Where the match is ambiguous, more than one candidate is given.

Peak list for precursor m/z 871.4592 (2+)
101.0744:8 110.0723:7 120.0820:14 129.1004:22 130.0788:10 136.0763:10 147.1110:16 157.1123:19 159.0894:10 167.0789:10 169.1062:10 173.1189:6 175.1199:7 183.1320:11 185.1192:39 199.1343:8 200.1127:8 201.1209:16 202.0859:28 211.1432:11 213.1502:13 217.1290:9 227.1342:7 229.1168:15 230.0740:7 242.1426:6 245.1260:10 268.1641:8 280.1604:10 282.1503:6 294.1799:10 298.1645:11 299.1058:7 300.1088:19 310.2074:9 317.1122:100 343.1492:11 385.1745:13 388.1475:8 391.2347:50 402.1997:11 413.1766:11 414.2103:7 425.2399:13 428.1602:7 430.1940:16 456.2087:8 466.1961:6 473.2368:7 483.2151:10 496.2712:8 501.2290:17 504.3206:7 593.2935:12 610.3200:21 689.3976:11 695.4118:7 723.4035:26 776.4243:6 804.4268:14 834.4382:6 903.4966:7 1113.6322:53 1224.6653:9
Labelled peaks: y1 +K (147.1110), y2 +F (294.1799), y3 +P (391.2347), y4 +I (504.3206), y6 +AN (689.3976), y7 +D (804.4268), y8 +V (903.4966), y10 +PL (1113.6322), b2 +SN (202.0859), b3 +D (317.1122), b4 +L (430.1940), b5 +A (501.2290), y11-NH3 (1224.6653), b5-H2O (483.2151), a4 (402.1997), a5 (473.2368), int(PL) (211.1432), int(DL) (229.1168), int(PLVD) (425.2399), int(PLVDAN) (610.3200), imm F (120.0820)
Putative peptide: SNDLAQPLVDANIPFK
Confidence in the match: very high, 99%
Modified residues: none
Formula: C78H124N20O25
Error: -0.5 ppm
Explained intensity: 49%
Bond coverage: 12 of 15
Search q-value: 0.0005
Measured neutral mass: 1740.904 Da
Stretches of unproven order: S1-N2, P7-L8, A11-N12

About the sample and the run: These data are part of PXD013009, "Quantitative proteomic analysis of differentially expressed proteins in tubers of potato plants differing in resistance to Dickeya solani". Derived from Solanum tuberosum. Lyophilized tuber tissue solubilized in ammonium bicarbonate/SDS, acetone precipitated, Lys-C and trypsin digested; nanoACQUITY BEH C18 nano-LC (5-35% acetonitrile, 180 min) coupled to Q Exactive, data-dependent MS/MS. The sample: material: tuber tissue. Cleaved with trypsin. For these measurements the instrument was Q Exactive.